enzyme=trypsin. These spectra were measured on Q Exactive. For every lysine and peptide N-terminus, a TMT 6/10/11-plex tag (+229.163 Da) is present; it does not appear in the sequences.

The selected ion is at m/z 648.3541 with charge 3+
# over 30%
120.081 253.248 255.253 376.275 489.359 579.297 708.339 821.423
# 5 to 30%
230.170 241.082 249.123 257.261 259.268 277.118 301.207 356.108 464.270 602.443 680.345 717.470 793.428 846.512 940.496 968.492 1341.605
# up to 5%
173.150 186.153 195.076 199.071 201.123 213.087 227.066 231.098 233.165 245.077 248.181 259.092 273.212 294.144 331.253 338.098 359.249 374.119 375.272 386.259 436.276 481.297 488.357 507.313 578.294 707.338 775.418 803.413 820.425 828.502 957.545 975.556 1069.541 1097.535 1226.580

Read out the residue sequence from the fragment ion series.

Precursor (3+) at m/z 648.3541: neutral mass 1942.040 Da.

y series from the C-terminal end, starting value H2O + H+ (19.018):
y1 376.275: +357.257 = K(+229.16)
y2 489.359: +113.084 = L/I
y3 602.443: +113.084 = L/I
y4 717.470: +115.027 = D
y5 846.512: +129.042 = E
y6 975.556: +129.044 = E
Whole peptide (MH+) minus the last y ion: 967.49 = an unread stretch

b ladder, starting at 1.007 for a proton, read from the N-terminus:
b1 301.207: +300.200 = A with the terminal +229.16
b2 464.270: +163.063 = Y
b3 579.297: +115.027 = D
b4 708.339: +129.042 = E
b5 821.423: +113.084 = L/I
b6 968.492: +147.069 = F
b7 1097.535: +129.043 = E
b8 1226.580: +129.045 = E
b9 1341.605: +115.025 = D
The last b ion falls 583.43 short of MH+ minus water, which corresponds to an unread stretch

The match is AYDELFEEDLLK (calculated mass 1942.034 Da). Telling L from I takes more than these masses.

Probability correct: 99%
Matched peaks: 376.275 is y_1; 489.359 is y_2; 602.443 is y_3; 717.470 is y_4; 846.512 is y_5; 975.556 is y_6; 301.207 is b_1; 464.270 is b_2; 579.297 is b_3; 708.339 is b_4; 821.423 is b_5; 968.492 is b_6; 1097.535 is b_7; 1226.580 is b_8; 1341.605 is b_9; 359.249 is y_1-NH3; 828.502 is y_5-H2O; 957.545 is y_6-H2O; 803.413 is b_5-H2O; 273.212 is a_1; 436.276 is a_2; 680.345 is a_4; 793.428 is a_5; 940.496 is a_6; 1069.541 is a_7; 227.066 is internal DE-H2O; 231.098 is internal EE-CO; 241.082 is internal EE-H2O; 245.077 is internal DE; 249.123 is internal FE-CO; 259.092 is internal EE; 277.118 is internal FE; 356.108 is internal EED-H2O; 374.119 is internal EED; 120.081 is F immonium; 230.170 is intact tag